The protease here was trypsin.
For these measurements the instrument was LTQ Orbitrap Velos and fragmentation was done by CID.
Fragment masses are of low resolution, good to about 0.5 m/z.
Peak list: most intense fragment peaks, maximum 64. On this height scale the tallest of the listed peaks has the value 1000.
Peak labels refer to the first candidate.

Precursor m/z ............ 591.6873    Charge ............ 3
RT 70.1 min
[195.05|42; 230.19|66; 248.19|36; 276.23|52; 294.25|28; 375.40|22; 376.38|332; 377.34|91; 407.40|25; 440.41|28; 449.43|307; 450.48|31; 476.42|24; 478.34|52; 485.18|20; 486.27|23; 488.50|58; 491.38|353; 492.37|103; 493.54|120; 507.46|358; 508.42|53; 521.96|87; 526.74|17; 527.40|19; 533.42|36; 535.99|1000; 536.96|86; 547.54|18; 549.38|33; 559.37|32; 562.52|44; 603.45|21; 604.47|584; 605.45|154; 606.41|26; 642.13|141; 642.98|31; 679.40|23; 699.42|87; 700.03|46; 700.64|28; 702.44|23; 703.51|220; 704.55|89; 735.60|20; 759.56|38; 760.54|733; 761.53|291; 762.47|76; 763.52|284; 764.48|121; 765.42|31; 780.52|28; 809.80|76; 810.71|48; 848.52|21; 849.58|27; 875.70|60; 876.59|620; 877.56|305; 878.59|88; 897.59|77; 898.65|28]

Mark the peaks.
376.38 y1 | 491.38 y2 | 604.47 y3 | 703.51 y4 | 760.54 y5 | 897.59 y6 | 449.43 y6^2 | 478.34 b2 | 763.52 b4 | 876.59 b5 | 507.46 b6^2 | 535.99 b7^2 | 642.13 b9^2 | 559.37 b3-H2O | 549.38 a3 | 492.37 y2 13C | 605.45 y3 13C | 704.55 y4 13C | 761.53 y5 13C | 764.48 b4 13C | 877.56 b5 13C | 898.65 y6 13C

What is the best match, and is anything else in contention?
* [TMT6plex]-FTVWLHGVLDK[TMT6plex] [0.99]

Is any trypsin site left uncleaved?
There are none.